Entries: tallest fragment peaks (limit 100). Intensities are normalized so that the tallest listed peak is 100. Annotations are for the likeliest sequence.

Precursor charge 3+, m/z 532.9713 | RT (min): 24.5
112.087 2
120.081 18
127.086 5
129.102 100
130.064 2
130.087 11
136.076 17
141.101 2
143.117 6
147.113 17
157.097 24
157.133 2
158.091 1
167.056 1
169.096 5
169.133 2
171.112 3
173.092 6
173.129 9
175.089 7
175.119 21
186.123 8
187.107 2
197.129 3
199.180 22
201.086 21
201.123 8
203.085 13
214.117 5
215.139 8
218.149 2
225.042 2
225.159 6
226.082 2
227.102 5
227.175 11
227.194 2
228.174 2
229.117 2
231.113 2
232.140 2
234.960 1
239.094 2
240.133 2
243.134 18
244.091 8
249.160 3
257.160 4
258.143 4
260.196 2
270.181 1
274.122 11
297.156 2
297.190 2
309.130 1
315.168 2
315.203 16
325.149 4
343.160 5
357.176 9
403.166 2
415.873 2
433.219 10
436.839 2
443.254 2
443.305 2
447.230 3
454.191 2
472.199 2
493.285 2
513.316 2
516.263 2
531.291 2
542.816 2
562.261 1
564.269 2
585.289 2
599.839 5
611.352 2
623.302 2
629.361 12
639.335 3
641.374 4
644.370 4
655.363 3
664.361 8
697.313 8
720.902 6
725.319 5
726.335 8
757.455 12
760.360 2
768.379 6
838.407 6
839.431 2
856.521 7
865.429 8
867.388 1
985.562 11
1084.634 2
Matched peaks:
| m/z | ion |
|---|---|
| 129.10 | a1 |
| 157.10 | b1 |
| 147.11 | y1 |
| 315.20 | y3 |
| 629.36 | y6 |
| 757.46 | y7 |
| 985.56 | y9 |
| 130.09 | y1-NH3 |
| 357.18 | int LEN |
| 664.36 | y12^2 |
| 201.12 | y2-NH3 |
| 856.52 | y8 |
| 720.90 | y13^2 |
| 599.84 | y11^2 |
| 343.16 | int ENV |
| 325.15 | int ENV-H2O |
| 655.36 | y12-H2O^2 |
| 1084.63 | y10 |
| 218.15 | y2 |
| 297.19 | y3-H2O |
| 472.20 | int ENVE |
| 542.82 | y10^2 |
| 443.31 | y4 |
| 315.17 | int KGE |
| 297.16 | int KGE-H2O |
| 611.35 | y6-H2O |
| 493.29 | y9^2 |
| 270.18 | b2 |
First choice: [+43.0058]-ILENVEVKGEKPAK (99%)
Chemical formula: C70H121N19O23
Error: +2.4 ppm
Explained intensity: 43%
Protein's organism: Homo sapiens
Neutral mass: 1595.892 Da
Order not fixed by the main ion series: G9-E10

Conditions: Sample origin: Homo sapiens. Proteins were cut into peptides with trypsin. Fragmentation was carried out by HCD.